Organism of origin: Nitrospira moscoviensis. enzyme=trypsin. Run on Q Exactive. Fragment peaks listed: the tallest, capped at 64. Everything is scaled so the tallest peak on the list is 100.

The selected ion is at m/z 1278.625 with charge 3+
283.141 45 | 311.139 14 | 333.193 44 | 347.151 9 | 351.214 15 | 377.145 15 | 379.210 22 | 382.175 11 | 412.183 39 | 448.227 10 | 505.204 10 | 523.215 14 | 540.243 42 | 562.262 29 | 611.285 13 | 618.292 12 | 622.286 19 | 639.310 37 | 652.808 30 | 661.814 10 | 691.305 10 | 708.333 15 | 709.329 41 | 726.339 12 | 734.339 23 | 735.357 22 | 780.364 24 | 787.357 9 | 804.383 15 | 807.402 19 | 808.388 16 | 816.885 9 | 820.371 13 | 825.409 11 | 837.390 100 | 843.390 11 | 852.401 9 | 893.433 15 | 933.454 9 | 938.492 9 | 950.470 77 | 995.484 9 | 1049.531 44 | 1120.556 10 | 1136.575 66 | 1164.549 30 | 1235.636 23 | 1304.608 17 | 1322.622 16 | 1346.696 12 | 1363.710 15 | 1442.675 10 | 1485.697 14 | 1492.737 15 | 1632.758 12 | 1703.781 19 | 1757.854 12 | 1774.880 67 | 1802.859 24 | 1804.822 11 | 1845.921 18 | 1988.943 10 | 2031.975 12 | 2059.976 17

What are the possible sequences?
{"LGAHPMQSAGVDGTYFAVWAPNAEQVSVIGAFNDWK": 0.99}

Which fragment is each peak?
  283.141 int. APN
  311.139 int. YF
  333.193 y2
  351.214 a4
  377.145 int. FND
  379.210 b4
  382.175 y6-NH3++
  412.183 int. PNAE
  448.227 y3
  540.243 int. PNAEQ
  562.262 y4
  611.285 b13++
  639.310 int. PNAEQV
  652.808 b14-H2O++
  661.814 b14++
  709.329 y5
  734.339 b15-H2O++
  735.357 b7
  780.364 y6
  804.383 b8-H2O
  816.885 b16++
  820.371 y7-NH3
  837.390 y7
  843.390 b17-H2O++
  852.401 b17++
  893.433 b9
  933.454 y8-NH3
  950.470 y8
  1049.531 b11
  1136.575 y10
  1164.549 b12
  1235.636 y11
  1304.608 b14-H2O
  1322.622 b14
  1346.696 y12-NH3
  1363.710 y12
  1442.675 b28++
  1485.697 b15
  1492.737 y13
  1632.758 b16
  1703.781 b17
  1757.854 y16-NH3
  1774.880 y16
  1802.859 b18
  1845.921 y17
  1988.943 b19
  2031.975 y18
  2059.976 b20